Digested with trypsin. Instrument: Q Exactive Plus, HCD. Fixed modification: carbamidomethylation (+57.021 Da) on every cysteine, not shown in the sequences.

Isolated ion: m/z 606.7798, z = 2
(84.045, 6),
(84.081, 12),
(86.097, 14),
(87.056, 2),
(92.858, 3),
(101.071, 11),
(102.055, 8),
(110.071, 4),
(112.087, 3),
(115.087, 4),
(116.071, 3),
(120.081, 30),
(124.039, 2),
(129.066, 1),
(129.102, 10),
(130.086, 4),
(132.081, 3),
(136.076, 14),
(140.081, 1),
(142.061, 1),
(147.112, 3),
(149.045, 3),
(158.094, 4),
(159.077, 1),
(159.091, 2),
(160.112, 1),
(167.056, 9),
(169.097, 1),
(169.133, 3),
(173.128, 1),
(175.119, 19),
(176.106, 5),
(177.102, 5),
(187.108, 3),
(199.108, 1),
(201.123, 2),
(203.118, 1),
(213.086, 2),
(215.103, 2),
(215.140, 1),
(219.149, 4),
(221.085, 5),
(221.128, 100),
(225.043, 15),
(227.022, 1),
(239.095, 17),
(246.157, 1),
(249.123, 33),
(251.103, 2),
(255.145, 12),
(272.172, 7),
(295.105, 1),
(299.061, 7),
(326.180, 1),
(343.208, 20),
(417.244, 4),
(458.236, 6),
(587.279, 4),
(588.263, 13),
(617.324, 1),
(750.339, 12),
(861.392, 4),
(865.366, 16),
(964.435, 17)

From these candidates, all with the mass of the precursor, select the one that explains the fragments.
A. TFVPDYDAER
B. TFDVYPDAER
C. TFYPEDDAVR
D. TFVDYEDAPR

D

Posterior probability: 99%
Annotation: 221.128 -> a2, 249.123 -> b2, 120.081 -> immonium F, 343.208 -> y3, 175.119 -> y1, 964.435 -> y8, 865.366 -> y7, 136.076 -> immonium Y, 255.145 -> y2-17, 750.339 -> y6, 102.055 -> immonium E, 272.172 -> y2, 458.236 -> y4, 84.045 -> immonium E-18, 158.094 -> y1-17, 587.279 -> y5, 112.087 -> immonium R-17, 187.108 -> VD-28 internal, 215.103 -> VD internal, 169.097 -> AP internal, 326.180 -> y3-17